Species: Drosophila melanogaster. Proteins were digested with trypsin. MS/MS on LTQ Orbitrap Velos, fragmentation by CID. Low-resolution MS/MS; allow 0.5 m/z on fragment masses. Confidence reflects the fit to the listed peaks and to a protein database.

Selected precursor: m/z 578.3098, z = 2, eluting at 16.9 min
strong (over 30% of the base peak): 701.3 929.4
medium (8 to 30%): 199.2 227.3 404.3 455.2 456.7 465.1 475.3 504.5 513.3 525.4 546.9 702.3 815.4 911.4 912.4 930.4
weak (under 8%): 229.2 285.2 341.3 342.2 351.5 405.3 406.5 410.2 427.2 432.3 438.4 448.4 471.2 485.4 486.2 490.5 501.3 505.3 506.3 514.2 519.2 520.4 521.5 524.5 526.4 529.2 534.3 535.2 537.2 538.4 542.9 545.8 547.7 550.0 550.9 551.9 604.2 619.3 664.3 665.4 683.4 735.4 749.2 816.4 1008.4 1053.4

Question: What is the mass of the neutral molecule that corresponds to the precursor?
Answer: It is 1154.605 Da, since (m/z − 1.00728) × 2 gives that value.

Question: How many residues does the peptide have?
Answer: A total of 10 residues.

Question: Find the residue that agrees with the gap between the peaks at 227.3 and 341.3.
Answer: Here the gap is 114.0, a match for asparagine (N) with its residue mass of 114.0.

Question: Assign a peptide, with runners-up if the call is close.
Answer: IINNPEATQR
Confidence: 0.99

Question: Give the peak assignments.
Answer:
404.3: y3
475.3: y4
604.2: y5
701.3: y6
815.4: y7
929.4: y8
465.1: y8++
227.3: b2
341.3: b3
455.2: b4
285.2: y2-H2O
683.4: y6-H2O
911.4: y8-H2O
912.4: y8-NH3
438.4: b4-NH3
534.3: b5-H2O
664.3: b6-NH3
735.4: b7-NH3
199.2: a2
427.2: a4
405.3: y3 13C
665.4: b6-NH3 13C
702.3: y6 13C
816.4: y7 13C
930.4: y8 13C